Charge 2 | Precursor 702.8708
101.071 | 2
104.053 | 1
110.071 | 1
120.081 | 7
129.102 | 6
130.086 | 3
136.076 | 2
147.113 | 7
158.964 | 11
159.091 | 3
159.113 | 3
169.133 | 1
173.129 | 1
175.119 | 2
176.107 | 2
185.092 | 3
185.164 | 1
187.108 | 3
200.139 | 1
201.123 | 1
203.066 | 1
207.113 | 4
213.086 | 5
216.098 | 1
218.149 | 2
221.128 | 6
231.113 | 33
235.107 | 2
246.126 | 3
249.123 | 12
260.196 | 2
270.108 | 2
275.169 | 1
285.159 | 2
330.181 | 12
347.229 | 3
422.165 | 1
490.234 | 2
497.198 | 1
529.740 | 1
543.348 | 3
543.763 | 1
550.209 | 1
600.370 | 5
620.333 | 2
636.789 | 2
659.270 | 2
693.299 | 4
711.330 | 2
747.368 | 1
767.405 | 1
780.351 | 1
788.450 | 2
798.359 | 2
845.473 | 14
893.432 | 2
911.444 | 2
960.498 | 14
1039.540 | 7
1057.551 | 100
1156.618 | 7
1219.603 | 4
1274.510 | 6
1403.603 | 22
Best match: FTVPDGSTGPVSIK [very strong, 99%]
Mods: none | Elemental formula: C63H101N15O21 | Calculated monoisotopic mass: 1403.7296 Da | Precursor error: -1.8 ppm | Intensity explained: 72% | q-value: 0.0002 | Taxon: Nitrososphaera viennensis | Neutral mass: 1403.727 Da | Residues the ladder does not order: F1-T2, S7-T8, P10-V11
Ion assignments: imm F at 120.081, y1-H2O at 129.102, y1-NH3 at 130.086, y1 at 147.113, VS-CO internal at 159.113, TV-CO internal at 173.129, PD-CO internal at 185.092, VS internal at 187.108, TV internal at 201.123, PD internal at 213.086, a2 at 221.128, b2-H2O at 231.113, b2 at 249.123, y2 at 260.196, PDG internal at 270.108, b3-H2O at 330.181, y3 at 347.229, y5 at 543.348, y6 at 600.370, y13-H2O²⁺ at 620.333, y8 at 788.450, y9 at 845.473, y10 at 960.498, y11-H2O at 1039.540, y11 at 1057.551, y12 at 1156.618

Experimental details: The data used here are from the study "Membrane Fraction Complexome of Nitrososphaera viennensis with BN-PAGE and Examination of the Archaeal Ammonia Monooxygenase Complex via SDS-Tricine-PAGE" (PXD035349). The sample is from Nitrososphaera viennensis EN76. Protease for the digest: trypsin. Instrument used: Q Exactive HF. Charge deconvolution was applied to those fragments whose charge was readable.